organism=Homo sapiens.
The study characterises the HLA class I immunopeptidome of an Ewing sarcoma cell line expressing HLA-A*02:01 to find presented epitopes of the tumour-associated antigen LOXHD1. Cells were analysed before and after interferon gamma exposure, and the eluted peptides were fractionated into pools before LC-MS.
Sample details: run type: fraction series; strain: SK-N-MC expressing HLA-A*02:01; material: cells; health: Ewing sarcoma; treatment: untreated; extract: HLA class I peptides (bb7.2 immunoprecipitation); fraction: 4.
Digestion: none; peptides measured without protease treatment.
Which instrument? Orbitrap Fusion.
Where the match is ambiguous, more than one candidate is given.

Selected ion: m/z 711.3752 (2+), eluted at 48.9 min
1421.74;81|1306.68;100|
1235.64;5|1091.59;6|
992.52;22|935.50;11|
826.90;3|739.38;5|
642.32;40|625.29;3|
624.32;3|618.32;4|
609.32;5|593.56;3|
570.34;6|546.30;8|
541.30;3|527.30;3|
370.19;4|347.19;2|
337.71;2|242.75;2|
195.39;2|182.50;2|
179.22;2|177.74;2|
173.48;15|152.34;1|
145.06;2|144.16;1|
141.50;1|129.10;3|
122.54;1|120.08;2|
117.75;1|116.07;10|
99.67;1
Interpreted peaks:
116.07  y1
527.30  b4
642.32  b5
739.38  b6
935.50  b8
992.52  b9
1091.59  b10
546.30  b10++
1235.64  b12
618.32  b12++
1306.68  b13
624.32  b5-H2O
625.29  b5-NH3
609.32  b12-H2O++
1421.74  parent
145.06  SG internal
Proposed peptides:
* RLQEDPPVGVSGAP (confidence 99%)
Calculated mass: 1420.7310 Da; Precursor mass error: +3.4 ppm; Explained intensity: 84%; Protein match: Ubiquitin-conjugating enzyme E2 B (UBE2B, P63146)